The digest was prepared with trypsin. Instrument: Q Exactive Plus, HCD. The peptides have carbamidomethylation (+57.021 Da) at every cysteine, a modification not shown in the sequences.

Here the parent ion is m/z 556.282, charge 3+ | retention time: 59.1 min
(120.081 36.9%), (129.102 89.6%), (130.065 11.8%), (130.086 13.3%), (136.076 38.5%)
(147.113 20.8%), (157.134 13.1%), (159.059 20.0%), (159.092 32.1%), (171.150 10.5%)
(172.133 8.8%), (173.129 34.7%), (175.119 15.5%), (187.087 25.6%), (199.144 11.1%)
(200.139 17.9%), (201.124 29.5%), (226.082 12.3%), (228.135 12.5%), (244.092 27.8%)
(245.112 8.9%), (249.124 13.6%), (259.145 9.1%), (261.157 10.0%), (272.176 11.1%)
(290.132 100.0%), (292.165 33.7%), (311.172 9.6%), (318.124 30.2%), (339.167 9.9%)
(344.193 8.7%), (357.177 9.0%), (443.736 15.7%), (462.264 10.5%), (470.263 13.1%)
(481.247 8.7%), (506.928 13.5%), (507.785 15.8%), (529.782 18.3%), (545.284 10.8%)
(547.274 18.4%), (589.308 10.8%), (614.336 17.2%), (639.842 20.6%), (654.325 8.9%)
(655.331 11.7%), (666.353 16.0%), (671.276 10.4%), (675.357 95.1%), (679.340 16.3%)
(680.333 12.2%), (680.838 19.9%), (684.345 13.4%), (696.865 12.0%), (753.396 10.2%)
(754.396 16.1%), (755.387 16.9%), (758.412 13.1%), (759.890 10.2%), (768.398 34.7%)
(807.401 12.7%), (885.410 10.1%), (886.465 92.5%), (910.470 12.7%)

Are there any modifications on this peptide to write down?
None to report.

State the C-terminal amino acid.
Lysine, K.

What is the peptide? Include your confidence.
MWATYKPSAGNLAEK
Confidence: almost certain

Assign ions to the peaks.
290.132 (a2), 675.357 (y13(2+)), 886.465 (y9), 129.102 (y1-H2O), 136.076 (immonium Y), 768.398 (y14(2+)), 292.165 (int(YK)), 159.092 (immonium W), 147.113 (y1), 639.842 (y12(2+)), 200.139 (int(NL-CO)), 666.353 (y13-H2O(2+)), 507.785 (y10(2+)), 443.736 (y9(2+)), 130.086 (y1-NH3), 228.135 (int(NL)), 759.890 (y14-NH3(2+))

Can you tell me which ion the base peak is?
That peak, m/z 290.132, is a2: the first 2 residues (MW), charge 1+, minus CO.

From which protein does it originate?
Staphylococcal nuclease domain-containing protein 1 (WBGene00092442, A0A2A6B5U6, Pristionchus pacificus), residues 842 to 856.

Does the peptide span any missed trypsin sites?
No site was missed.